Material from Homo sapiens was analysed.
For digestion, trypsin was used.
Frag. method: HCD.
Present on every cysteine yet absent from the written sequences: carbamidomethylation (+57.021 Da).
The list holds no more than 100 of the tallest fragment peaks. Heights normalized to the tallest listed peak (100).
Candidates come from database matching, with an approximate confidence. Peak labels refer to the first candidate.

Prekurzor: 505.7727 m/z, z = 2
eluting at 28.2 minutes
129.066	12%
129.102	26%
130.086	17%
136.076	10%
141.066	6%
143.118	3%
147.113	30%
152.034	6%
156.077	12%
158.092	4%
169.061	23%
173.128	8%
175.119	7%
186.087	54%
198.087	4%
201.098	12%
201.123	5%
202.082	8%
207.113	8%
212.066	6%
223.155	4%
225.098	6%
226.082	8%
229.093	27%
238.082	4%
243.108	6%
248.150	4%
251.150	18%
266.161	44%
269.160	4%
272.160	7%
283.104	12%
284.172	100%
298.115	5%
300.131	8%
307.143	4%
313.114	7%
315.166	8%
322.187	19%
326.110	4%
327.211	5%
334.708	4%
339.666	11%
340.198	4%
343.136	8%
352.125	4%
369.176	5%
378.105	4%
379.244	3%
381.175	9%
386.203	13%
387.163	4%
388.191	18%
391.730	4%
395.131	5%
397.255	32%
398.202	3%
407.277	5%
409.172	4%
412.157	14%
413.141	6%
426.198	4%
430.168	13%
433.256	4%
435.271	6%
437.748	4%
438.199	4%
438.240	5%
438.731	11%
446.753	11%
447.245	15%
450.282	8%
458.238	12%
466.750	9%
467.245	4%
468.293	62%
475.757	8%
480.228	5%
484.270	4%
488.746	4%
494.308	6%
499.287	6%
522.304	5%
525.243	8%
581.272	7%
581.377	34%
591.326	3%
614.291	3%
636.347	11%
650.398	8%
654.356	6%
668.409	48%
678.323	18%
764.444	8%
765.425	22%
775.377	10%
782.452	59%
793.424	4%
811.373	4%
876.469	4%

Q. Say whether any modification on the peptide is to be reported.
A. The answer is yes: carbamylation on the N-terminus.

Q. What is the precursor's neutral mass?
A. 1009.531 Da, found by subtracting 1.00728 from the m/z and multiplying the difference by 2.

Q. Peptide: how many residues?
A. It has 9 residues.

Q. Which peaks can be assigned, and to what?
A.
129.10: y1-H2O
130.09: y1-NH3
147.11: y1
173.13: int(SL-CO)
201.10: a2
201.12: int(SL)
202.08: int(NS)
212.07: b2-NH3
223.16: int(LH-CO)
229.09: b2
243.11: int(QN)
251.15: int(LH)
266.16: y2-H2O
272.16: int(SLA)
284.17: y2
315.17: int(NSL)
322.19: int(ALH)
326.11: b3-NH3
334.71: y6²⁺
343.14: b3
379.24: y3-H2O
386.20: int(NSLA)
391.73: y7²⁺
397.26: y3
412.16: b4-H2O
413.14: b4-NH3
430.17: b4
435.27: int(LALH)
446.75: y8-H2O²⁺
447.25: y8-NH3²⁺
450.28: y4-H2O
468.29: y4
525.24: b5-H2O
581.38: y5
614.29: b6
650.40: y6-H2O
668.41: y6
764.44: y7-H2O
765.43: y7-NH3
782.45: y7

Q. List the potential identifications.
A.
- (+43.01)-GQNSLALHK, 0.99

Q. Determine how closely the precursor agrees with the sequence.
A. Error +0.4 ppm vs. calculated m/z 505.7725.

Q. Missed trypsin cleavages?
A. It has none.